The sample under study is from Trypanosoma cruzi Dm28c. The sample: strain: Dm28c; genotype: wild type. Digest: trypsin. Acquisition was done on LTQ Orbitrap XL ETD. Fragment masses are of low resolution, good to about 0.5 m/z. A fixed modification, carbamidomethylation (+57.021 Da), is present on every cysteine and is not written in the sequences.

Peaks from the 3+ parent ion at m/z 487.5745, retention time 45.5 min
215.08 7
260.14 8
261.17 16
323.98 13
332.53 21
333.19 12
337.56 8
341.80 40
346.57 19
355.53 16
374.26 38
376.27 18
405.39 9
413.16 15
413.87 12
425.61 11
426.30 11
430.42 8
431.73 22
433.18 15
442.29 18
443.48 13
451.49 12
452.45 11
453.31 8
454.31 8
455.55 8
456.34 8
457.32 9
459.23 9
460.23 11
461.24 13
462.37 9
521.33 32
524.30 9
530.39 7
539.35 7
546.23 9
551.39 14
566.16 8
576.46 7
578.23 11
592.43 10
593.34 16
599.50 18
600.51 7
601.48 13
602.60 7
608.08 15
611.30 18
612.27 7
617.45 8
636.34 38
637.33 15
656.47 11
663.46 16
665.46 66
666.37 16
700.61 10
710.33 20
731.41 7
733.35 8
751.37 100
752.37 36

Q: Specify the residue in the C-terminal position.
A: K, that is, lysine.

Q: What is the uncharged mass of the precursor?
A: Taking the proton mass 1.00728 off the m/z and then multiplying by 3 gives 1459.702 Da.

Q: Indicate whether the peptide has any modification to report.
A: None to report.

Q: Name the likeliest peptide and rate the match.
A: MKYTSVDDFINK, probability 99%

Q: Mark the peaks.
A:
260.14,b2
261.17,y2
374.26,y3
376.27,y6++
413.16,b7++
521.33,y4
524.30,b4
601.48,y10++
611.30,b5
612.27,b5 M+1
636.34,y5
637.33,y5 M+1
665.46,y11++
710.33,b6
751.37,y6
752.37,y6 M+1